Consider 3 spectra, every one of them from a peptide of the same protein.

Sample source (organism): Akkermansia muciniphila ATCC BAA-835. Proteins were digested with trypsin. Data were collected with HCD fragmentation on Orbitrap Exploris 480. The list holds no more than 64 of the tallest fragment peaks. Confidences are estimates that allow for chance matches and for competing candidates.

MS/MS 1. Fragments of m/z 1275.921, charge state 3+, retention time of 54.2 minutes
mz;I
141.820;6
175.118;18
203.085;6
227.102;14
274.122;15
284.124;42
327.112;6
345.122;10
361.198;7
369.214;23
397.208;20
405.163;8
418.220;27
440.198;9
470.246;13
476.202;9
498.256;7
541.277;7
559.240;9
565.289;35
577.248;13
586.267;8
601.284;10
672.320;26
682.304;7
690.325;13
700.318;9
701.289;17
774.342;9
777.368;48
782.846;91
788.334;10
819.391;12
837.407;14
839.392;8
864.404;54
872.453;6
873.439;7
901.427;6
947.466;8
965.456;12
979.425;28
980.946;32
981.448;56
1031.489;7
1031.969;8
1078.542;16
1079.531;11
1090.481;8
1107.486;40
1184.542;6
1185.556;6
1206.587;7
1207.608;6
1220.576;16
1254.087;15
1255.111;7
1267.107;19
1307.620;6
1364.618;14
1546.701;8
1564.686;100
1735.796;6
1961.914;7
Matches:
#1 AMAMATLFQLQDQLSDTPEGLPCGSIQDSPDFGWR	99%
Interpreted peaks:
- y1+, 175.12
- b2+, 203.09
- internal PE, 227.10
- b3+, 274.12
- internal PEG, 284.12
- internal PCGS, 345.12
- y2+, 361.20
- internal PEGL, 397.21
- b4+, 405.16
- y3+, 418.22
- b5+, 476.20
- b6-H2O+, 559.24
- y4+, 565.29
- b6+, 577.25
- internal PCGSIQ, 586.27
- b7-H2O+, 672.32
- b7+, 690.33
- y14-NH3++, 774.34
- y6+, 777.37
- y14++, 782.85
- b8-H2O+, 819.39
- b8+, 837.41
- y15++, 839.39
- y7+, 864.40
- b9+, 965.46
- y8+, 979.43
- y18++, 980.95
- y18++ 13C, 981.45
- b10+, 1078.54
- y9+, 1107.49
- b11+, 1206.59
- y10+, 1220.58
- y12+, 1364.62
- y14+, 1564.69

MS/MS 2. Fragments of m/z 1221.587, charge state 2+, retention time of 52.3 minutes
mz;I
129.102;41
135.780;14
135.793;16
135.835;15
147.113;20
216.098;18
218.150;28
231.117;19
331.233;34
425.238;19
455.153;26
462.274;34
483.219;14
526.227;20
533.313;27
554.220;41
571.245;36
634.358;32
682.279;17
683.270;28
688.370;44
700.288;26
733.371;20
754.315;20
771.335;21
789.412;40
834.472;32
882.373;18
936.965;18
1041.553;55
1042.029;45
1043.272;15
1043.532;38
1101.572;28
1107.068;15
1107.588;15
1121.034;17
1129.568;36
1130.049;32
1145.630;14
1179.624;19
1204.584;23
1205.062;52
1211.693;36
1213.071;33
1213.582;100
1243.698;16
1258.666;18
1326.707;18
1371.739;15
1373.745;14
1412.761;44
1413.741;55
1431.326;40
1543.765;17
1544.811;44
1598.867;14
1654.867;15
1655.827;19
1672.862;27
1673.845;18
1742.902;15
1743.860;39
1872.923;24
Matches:
#1 GQGDNVEAQMSDFTKSLTAMLAK	99%
Interpreted peaks:
- y1-H2O+, 129.10
- y1+, 147.11
- y2+, 218.15
- y3+, 331.23
- b5-NH3+, 455.15
- y4+, 462.27
- y5+, 533.31
- b6-NH3+, 554.22
- b6+, 571.25
- y6+, 634.36
- b7-H2O+, 682.28
- b7-NH3+, 683.27
- b7+, 700.29
- b8+, 771.34
- y8+, 834.47
- parent-NH3++, 1213.07
- y13+, 1412.76
- y14+, 1543.77
- y16+, 1742.90

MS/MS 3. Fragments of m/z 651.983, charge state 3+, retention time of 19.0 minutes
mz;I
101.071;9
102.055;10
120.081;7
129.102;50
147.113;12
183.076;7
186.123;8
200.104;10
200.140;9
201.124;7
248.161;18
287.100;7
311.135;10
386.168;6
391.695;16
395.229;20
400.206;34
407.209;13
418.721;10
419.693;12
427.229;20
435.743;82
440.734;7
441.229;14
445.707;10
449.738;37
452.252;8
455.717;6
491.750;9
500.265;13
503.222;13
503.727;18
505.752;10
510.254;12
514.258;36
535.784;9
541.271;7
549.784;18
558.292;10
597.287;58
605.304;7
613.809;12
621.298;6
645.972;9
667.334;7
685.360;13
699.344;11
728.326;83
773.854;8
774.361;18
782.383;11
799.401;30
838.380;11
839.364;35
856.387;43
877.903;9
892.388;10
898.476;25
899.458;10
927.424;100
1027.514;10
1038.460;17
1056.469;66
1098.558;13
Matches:
#1 AKKGQGDNVEAQMSDFTK	99%
Interpreted peaks:
- imm Q, 101.07
- imm E, 102.06
- imm F, 120.08
- y1-H2O+, 129.10
- y1+, 147.11
- internal KG, 186.12
- internal AQ, 200.10
- b2+, 200.14
- y2+, 248.16
- internal GDN, 287.10
- internal GDNV, 386.17
- b8-NH3++, 391.70
- y3+, 395.23
- b8++, 400.21
- y7-H2O++, 419.69
- b9-H2O++, 440.73
- b9-NH3++, 441.23
- b9++, 449.74
- b10-NH3++, 505.75
- y4+, 510.25
- b10++, 514.26
- b11-NH3++, 541.27
- b11++, 549.78
- y5+, 597.29
- b12-NH3++, 605.30
- b12++, 613.81
- parent-H2O+++, 645.97
- b7+, 685.36
- y6+, 728.33
- b8-NH3+, 782.38
- b8+, 799.40
- y7-H2O+, 838.38
- y7-NH3+, 839.36
- y7+, 856.39
- y16++, 877.90
- b9+, 898.48
- y8+, 927.42
- b10+, 1027.51
- y9-H2O+, 1038.46
- y9+, 1056.47
- b11+, 1098.56

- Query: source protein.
  beta-N-acetylhexosaminidase (Amuc_1032, B2UQX3).

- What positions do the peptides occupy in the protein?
  AMAMATLFQLQDQLSDTPEGLPCGSIQDSPDFGWR (77-111), AKKGQGDNVEAQMSDFTK (296-313), GQGDNVEAQMSDFTKSLTAMLAK (299-321).

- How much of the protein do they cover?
  covered=61; length=518 residues; coverage=12%